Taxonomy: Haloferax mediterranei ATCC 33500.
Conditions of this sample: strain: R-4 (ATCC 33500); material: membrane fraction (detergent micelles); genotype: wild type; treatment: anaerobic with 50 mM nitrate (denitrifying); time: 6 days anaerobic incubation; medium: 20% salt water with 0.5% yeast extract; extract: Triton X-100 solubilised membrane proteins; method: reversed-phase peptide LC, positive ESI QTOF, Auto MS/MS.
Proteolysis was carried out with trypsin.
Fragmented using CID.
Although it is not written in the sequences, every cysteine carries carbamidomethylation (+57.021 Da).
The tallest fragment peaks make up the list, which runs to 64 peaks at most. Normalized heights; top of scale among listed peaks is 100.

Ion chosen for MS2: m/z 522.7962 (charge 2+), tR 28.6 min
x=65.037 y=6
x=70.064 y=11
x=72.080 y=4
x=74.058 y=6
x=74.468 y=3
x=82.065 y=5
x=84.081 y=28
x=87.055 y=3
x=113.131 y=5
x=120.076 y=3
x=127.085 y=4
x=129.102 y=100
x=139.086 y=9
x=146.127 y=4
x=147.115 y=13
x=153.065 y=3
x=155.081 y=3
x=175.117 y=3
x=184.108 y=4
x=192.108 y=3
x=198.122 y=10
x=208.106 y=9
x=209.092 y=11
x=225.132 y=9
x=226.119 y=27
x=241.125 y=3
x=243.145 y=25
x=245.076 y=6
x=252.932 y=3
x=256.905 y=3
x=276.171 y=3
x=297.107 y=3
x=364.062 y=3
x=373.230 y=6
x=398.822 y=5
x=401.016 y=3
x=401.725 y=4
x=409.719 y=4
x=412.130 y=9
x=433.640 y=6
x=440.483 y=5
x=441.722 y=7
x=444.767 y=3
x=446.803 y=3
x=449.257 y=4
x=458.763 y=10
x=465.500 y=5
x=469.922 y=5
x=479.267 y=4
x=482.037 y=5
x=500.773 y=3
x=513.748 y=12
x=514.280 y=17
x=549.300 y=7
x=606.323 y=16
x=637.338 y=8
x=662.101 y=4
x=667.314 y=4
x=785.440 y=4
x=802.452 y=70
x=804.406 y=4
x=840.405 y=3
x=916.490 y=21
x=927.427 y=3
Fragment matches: y1 at 147.115; y5 at 549.300; y6 at 606.323; y8 at 802.452; y8++ at 401.725; y9 at 916.490; b2 at 243.145; y1-H2O at 129.102; y2-H2O at 276.171; b2-H2O at 225.132; b2-NH3 at 226.119; b5-NH3 at 479.267; b7-NH3 at 637.338; parent-NH3++ at 514.280; Imm-P at 70.064; Imm-V at 72.080; Imm-K-NH3 at 84.081; Imm-N at 87.055
Top candidate: KNPVGTGPFK
Est. probability: 99%
Chemical formula: C48H77N13O13
Calculated mass: 1043.5764 Da
Precursor mass error: +1.4 ppm
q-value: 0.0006
Protein: ABC transporter substrate-binding protein (oppA, I3R270)
Position in protein: 223-232
Protein's organism: Haloferax mediterranei
Order not shown by the fragments: P3-V4, T6-F9